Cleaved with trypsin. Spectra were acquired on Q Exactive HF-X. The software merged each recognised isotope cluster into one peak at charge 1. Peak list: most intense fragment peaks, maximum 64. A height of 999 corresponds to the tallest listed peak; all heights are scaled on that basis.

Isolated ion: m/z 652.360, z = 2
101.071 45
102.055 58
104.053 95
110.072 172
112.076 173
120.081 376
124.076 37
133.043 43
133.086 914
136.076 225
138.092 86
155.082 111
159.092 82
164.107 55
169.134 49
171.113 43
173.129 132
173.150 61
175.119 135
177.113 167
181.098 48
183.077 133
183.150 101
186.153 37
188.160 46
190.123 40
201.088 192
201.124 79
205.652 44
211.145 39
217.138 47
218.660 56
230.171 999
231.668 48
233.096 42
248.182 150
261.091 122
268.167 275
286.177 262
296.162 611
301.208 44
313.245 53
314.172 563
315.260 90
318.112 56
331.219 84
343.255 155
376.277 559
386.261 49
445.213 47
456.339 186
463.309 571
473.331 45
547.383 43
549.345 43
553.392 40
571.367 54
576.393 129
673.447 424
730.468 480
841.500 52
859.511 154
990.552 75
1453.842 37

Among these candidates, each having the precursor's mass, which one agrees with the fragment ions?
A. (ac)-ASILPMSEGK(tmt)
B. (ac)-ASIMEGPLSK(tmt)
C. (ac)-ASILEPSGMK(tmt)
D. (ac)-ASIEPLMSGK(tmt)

B. For the b and y ions, the match counts are 4 for A, 10 for B, 4 for C and 4 for D.

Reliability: 99%
Peaks accounted for: 230.171: intact tag; 296.162: b3-H2O; 463.309: y2; 314.172: b3; 376.277: y1; 730.468: y5; 673.447: y4; 268.167: internal GPL; 286.177: a3; 201.088: b2; 859.511: y6; 183.077: b2-H2O; 173.129: internal SI-CO; 576.393: y3; 261.091: internal ME; 155.082: internal GP; 183.150: internal PL-CO; 104.053: imm M; 201.124: internal SI; 990.552: y7; 102.055: imm E; 318.112: internal MEG; 841.500: y6-H2O; 445.213: b4; 233.096: internal ME-CO; 211.145: internal PL